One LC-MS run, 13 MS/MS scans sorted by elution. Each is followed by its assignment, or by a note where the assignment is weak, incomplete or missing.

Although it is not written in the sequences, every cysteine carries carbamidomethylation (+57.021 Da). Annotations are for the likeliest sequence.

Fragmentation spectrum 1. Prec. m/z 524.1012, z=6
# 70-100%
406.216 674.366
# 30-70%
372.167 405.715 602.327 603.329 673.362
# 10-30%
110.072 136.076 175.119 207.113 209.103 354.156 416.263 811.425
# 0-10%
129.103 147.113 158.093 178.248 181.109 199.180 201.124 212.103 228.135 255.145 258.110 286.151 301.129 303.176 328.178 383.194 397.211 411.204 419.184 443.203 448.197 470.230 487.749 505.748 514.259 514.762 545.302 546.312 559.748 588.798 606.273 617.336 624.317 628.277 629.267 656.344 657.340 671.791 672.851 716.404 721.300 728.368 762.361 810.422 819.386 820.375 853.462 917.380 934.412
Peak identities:
110.072 immonium H
158.093 y1-NH3
175.119 y1
212.103 b3-H2O
588.798 y10^2
617.336 y5
624.317 y11^2
672.851 y12^2
716.404 y6
853.462 y7
Interpretation: AGTAPGKPGVEAAGGKN[Deamidated]GTTAPAGEHHVNQTVR selected as M+1
Conf.: 55%
Could also be: other (prob. 45%)
Observed mass: 3138.564 Da (M+1 peak)

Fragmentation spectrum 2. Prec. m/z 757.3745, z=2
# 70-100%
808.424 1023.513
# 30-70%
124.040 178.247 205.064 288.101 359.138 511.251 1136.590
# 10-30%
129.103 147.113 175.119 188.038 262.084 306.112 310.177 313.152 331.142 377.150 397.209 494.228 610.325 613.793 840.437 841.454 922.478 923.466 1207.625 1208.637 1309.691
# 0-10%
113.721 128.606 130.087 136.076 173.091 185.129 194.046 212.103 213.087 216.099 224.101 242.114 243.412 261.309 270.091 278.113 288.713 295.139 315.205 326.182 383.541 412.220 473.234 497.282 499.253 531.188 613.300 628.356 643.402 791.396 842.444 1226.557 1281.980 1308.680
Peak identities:
129.103 y1-H2O
130.087 y1-NH3
136.076 immonium Y
147.113 y1
173.091 internal TA
185.129 internal AI
205.064 b2
212.103 internal NP
216.099 internal TN
242.114 b3-CH4SO
278.113 a3
288.101 b3-H2O
306.112 b3
310.177 y2
313.152 b4-CH4SO
359.138 b4-H2O
377.150 b4
397.209 y3
412.220 internal NPTV
494.228 y4-NH3
499.253 internal PTVNS
511.251 y4
610.325 y5
791.396 y7-NH3
808.424 y7
1023.513 y9
1136.590 y10
1207.625 y11
1208.637 y11 iso1
1308.680 y12
1309.691 y12 iso1
Interpretation: GM[Oxidation]TAITNPTVNSYK selected as M+1
Conf.: 99%
Could also be: none
Monoisotopic mass: 1511.7290 Da
Observed mass: 1512.734 Da (M+1 peak)
Stretches of unproven order: G1-M2, T6-N7, P8-T9

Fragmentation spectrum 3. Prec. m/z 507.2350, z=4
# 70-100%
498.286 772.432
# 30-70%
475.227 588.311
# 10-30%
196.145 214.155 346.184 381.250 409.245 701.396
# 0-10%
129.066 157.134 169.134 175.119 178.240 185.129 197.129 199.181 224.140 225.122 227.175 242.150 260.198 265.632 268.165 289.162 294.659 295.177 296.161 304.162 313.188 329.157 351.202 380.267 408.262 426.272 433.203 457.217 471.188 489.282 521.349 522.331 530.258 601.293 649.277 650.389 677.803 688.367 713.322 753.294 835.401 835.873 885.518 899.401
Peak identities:
129.066 b2
175.119 y1
265.632 y4^2
304.162 y2
433.203 y3
530.258 y4
601.293 y5
713.322 b14^2
835.873 y14^2
Interpretation: AGGAVPTAYDQIDKAPEER, carrying a calcium ion in place of two protons (+37.947 Da) at an undetermined site
Conf.: 40%
Could also be: other (prob. 60%)
Observed mass: 2024.911 Da

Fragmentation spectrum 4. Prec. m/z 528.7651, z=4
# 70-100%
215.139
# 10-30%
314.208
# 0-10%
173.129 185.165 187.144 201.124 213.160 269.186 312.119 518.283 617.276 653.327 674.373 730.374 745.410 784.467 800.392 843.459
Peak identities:
314.208 y3-NH3
653.327 y13^2
Interpretation: AVVGSNMFAHESGIHADGALK selected as M+1
Conf.: 30%
Could also be: other (prob. 70%)
Observed mass: 2111.031 Da (M+1 peak)

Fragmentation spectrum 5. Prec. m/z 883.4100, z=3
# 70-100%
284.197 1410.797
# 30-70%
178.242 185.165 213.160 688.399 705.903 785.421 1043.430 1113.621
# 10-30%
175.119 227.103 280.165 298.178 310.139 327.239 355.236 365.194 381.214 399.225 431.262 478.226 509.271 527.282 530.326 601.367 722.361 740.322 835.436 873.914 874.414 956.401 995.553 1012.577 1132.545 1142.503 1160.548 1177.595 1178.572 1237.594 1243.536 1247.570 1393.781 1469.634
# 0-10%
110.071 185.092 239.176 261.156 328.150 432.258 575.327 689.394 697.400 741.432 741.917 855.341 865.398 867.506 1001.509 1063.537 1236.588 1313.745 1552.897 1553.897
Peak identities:
110.071 immonium H
175.119 y1
310.139 internal PET-H2O
328.150 internal PET
365.194 b4
478.226 y4
575.327 b6
722.361 b7
740.322 y6
835.436 b8
855.341 y7
956.401 y8
1043.430 y9
1063.537 b10
1142.503 y10
1160.548 b11-NH3
1177.595 b11
1243.536 y11
1469.634 y13
Interpretation: AGVHPIM[Oxidation]INNNPETVSTDFDTSDR selected as M+2
Conf.: 95%
Could also be: none
Monoisotopic mass: 2645.2028 Da
Observed mass: 2647.208 Da (M+2 peak)
Stretches of unproven order: A1-H4, P5-I6, P12-E13, F19-D20, T21-D23

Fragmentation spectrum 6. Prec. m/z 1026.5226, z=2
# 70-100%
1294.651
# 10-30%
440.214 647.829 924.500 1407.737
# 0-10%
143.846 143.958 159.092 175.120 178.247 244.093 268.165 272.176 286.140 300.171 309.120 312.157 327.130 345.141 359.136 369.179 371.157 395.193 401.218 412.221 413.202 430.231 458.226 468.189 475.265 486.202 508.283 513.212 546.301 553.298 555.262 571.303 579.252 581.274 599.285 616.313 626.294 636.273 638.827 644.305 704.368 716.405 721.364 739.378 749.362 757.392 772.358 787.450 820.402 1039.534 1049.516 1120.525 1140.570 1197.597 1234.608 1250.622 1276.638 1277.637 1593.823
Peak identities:
159.092 immonium W
175.120 y1
244.093 b3
268.165 internal IPG
272.176 internal LW-CO
300.171 internal LW
327.130 b4-H2O
345.141 b4
371.157 internal PGTD
401.218 internal TLW
430.231 a5
440.214 b5-H2O
458.226 b5
475.265 y4
546.301 y5
579.252 internal PGTDHA
616.313 a6
626.294 b6-H2O
638.827 y13-H2O^2
644.305 b6
647.829 y13^2
704.368 y14^2
716.405 y7
739.378 b7-H2O
757.392 b7
787.450 y8
924.500 y9
1039.534 y10
1140.570 y11
1197.597 y12
1276.638 y13-H2O
1277.637 y13-NH3
1294.651 y13
1407.737 y14
1593.823 y15
Interpretation: GDATLWIPGTDHAGIATQAR selected as M+1
Conf.: 99%
Could also be: none
Monoisotopic mass: 2050.0232 Da
Observed mass: 2051.031 Da (M+1 peak)
Stretches of unproven order: G1-A3, G14-I15, T17-A19

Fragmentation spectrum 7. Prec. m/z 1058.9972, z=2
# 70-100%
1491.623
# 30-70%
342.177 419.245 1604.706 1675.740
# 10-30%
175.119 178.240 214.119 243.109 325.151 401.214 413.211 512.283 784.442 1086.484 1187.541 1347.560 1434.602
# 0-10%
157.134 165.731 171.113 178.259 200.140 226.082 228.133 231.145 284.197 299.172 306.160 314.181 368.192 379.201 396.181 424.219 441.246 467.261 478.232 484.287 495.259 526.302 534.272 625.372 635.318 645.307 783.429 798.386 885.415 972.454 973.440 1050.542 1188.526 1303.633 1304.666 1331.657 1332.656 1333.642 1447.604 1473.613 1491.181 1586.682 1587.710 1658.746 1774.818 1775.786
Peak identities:
171.113 internal VA
175.119 y1
200.140 internal QV-CO
214.119 b2
228.133 internal QV
243.109 internal NQ
284.197 internal VAI
299.172 internal QVA
306.160 y2
314.181 a3
325.151 b3-NH3
342.177 b3
419.245 y3
424.219 b4-NH3
441.246 b4
484.287 a5
495.259 b5-NH3
512.283 b5
534.272 y4
625.372 b6
635.318 y5
798.386 y6
885.415 y7
972.454 y8
1086.484 y9
1187.541 y10
1347.560 y11
1434.602 y12
1473.613 y13-H2O
1491.623 y13
1586.682 y14-H2O
1604.706 y14
1675.740 y15
1774.818 y16
Interpretation: VNQVAIGSCTNSSYTDLMR selected as M+1
Conf.: 99%
Could also be: none
Monoisotopic mass: 2114.9725 Da
Observed mass: 2115.980 Da (M+1 peak)
Stretches of unproven order: V1-N2

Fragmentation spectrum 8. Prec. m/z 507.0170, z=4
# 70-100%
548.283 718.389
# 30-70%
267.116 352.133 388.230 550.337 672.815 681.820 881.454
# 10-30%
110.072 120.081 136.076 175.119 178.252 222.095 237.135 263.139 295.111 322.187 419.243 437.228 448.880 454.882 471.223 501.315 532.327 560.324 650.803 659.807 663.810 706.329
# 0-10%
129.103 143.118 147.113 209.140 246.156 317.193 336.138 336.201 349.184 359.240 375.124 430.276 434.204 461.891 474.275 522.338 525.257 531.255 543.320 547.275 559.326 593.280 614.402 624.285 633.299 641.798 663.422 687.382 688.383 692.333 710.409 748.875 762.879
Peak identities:
110.072 immonium H
175.119 y1
209.140 a2
237.135 b2
246.156 y2
317.193 y3
336.201 b3
388.230 y4
419.243 b4-H2O
501.315 y5
522.338 a5
532.327 b5-H2O
550.337 b5
593.280 b12^2
614.402 y6
624.285 y13-H2O^2
633.299 y13^2
663.422 b6
672.815 y14-H2O^2
681.820 y14^2
706.329 b14^2
762.879 b15^2
881.454 b18-H2O^2
Interpretation: HVVTLIPGDGTGPELIAAAR and a calcium ion in place of two protons (+37.947 Da), position not fixed by the fragments
Conf.: 90%
Could also be: none
Observed mass: 2024.039 Da

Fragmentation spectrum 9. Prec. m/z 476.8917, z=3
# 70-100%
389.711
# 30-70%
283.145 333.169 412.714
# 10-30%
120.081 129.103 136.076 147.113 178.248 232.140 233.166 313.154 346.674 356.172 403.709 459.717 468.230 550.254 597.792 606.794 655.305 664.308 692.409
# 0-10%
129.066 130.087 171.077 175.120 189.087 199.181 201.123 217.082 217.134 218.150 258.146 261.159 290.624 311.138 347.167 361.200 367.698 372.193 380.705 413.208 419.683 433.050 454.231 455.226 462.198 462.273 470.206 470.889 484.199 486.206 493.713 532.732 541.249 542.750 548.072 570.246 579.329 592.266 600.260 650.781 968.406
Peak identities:
120.081 immonium F
129.103 y1-H2O
130.087 y1-NH3
147.113 y1
189.087 a2
201.123 y2-NH3
217.082 b2
218.150 y2
462.273 y4
470.889 p-H2O^3
493.713 y8^2
541.249 y9-H2O^2
550.254 y9^2
597.792 y10-H2O^2
606.794 y10^2
655.305 y11-H2O^2
664.308 y11^2
968.406 y8-H2O
Interpretation: TDILEVEEPFAK, carrying a calcium ion in place of two protons (+37.947 Da) at an undetermined site
Conf.: 90%
Could also be: none
Observed mass: 1427.653 Da

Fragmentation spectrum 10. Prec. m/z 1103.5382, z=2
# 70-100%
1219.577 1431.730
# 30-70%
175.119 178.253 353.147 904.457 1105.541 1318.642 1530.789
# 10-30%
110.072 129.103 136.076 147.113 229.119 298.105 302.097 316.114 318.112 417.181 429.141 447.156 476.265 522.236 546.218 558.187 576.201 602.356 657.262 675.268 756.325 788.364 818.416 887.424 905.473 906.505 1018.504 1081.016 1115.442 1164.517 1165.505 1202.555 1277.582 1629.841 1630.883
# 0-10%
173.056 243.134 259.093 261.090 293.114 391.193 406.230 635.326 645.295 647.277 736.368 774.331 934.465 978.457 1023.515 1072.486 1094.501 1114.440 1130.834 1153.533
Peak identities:
175.119 y1
229.119 internal EV
259.093 b2
261.090 internal ME
298.105 b3-H2O
316.114 b3
318.112 internal EGM
391.193 y3
417.181 internal GMEV
429.141 b4-H2O
447.156 b4
522.236 y4
558.187 b5-H2O
576.201 b5
635.326 y5
647.277 a6
657.262 b6-H2O
675.268 b6
736.368 y6
756.325 b7-H2O
774.331 b7
887.424 b8
904.457 y8
1018.504 y9
1105.541 y10
1202.555 y11-NH3
1219.577 y11
1318.642 y12
1431.730 y13
1530.789 y14
Interpretation: EEGMEVVLVNSNPATIMTDR selected as M+1
Conf.: 99%
Could also be: none
Monoisotopic mass: 2204.0453 Da
Observed mass: 2205.062 Da (M+1 peak)
Stretches of unproven order: P13-A14, T18-D19

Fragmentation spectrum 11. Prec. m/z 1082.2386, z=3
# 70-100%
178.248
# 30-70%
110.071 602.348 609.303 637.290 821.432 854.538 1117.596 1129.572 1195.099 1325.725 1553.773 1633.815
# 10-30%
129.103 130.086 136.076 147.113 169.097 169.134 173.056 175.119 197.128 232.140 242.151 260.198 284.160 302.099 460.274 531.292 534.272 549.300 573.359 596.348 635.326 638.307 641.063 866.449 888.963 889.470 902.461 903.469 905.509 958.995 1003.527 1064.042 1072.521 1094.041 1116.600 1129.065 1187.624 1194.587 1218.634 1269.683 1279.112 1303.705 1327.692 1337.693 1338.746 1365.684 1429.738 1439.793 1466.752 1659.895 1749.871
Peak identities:
110.071 immonium H
129.103 y1-H2O
130.086 y1-NH3
136.076 immonium Y
147.113 y1
242.151 b2
260.198 y2
460.274 y4
573.359 y5
609.303 a5
637.290 b5
821.432 y16-NH3^2
854.538 y8
889.470 y17-H2O^2
902.461 b17^2
958.995 b18^2
1003.527 b9
1116.600 b10
1117.596 b10 iso1
1129.065 b22^2
1129.572 b22^2 iso1
1187.624 b11
1194.587 b23^2
1195.099 b23^2 iso1
1325.725 y13
1327.692 b13-H2O
1429.738 b14-NH3
Interpretation: LQEEHPGLVIAGTTHGYLGPDAMPALLAEIK selected as M+3
Conf.: 90%
Could also be: none
Monoisotopic mass: 3240.6853 Da
Observed mass: 3243.694 Da (M+3 peak)
Stretches of unproven order: L1-Q2, E3-H5, P6-V9, G12-Y17, G19-A22, P24-L26, A28-E29

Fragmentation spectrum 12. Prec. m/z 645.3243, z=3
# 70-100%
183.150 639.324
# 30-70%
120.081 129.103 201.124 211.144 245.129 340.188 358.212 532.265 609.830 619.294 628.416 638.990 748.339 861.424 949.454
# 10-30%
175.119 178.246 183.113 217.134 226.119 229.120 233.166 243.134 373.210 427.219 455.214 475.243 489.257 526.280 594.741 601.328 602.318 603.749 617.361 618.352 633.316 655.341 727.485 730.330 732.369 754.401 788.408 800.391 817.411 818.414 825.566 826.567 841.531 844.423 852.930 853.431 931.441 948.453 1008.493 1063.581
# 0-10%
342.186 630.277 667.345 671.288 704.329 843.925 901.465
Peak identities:
120.081 immonium F
175.119 y1
427.219 internal PTVE
475.243 y4
532.265 y5
619.294 y6
638.990 p-H2O^3
639.324 p-H2O^3 iso1
730.330 y7-H2O
748.339 y7
861.424 y8
1008.493 y9
Interpretation: GNPTVEVEVFLESGGWGR selected as M+1
Conf.: 90%
Could also be: none
Monoisotopic mass: 1931.9377 Da
Observed mass: 1932.951 Da (M+1 peak)
Stretches of unproven order: G1-V9, G15-G17

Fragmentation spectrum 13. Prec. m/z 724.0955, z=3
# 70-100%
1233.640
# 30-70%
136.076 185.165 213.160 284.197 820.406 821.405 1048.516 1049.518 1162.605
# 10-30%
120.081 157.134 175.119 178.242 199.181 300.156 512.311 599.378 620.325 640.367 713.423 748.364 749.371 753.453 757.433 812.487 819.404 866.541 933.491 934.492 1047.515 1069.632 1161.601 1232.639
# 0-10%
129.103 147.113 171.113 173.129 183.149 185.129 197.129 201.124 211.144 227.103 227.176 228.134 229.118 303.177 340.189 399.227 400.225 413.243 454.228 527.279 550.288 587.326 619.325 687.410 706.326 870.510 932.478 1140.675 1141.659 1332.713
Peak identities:
129.103 y1-H2O
136.076 immonium Y
147.113 y1
199.181 a2
227.176 b2
228.134 internal AGV
284.197 b3
300.156 internal LGE
340.189 internal PEI
413.243 b4
454.228 internal NPEI
599.378 y5
640.367 b7
713.423 y6
753.453 b8
812.487 y7
866.541 b9
870.510 y17-NH3^2
1069.632 y10
1140.675 y11
Interpretation: LLGEAGVIIYAGSLVNPEILK selected as M+1
Conf.: 90%
Could also be: none
Monoisotopic mass: 2168.2457 Da
Observed mass: 2169.265 Da (M+1 peak)
Stretches of unproven order: A5-V7, G12-L14, P17-L20

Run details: Species: Moorella thermoacetica ATCC 39073. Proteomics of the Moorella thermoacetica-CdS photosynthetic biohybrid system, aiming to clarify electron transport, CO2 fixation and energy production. Sample details: strain: ATCC 39073. Protein cleavage by trypsin. MS2 spectra: HCD, acquired on Orbitrap Fusion Lumos.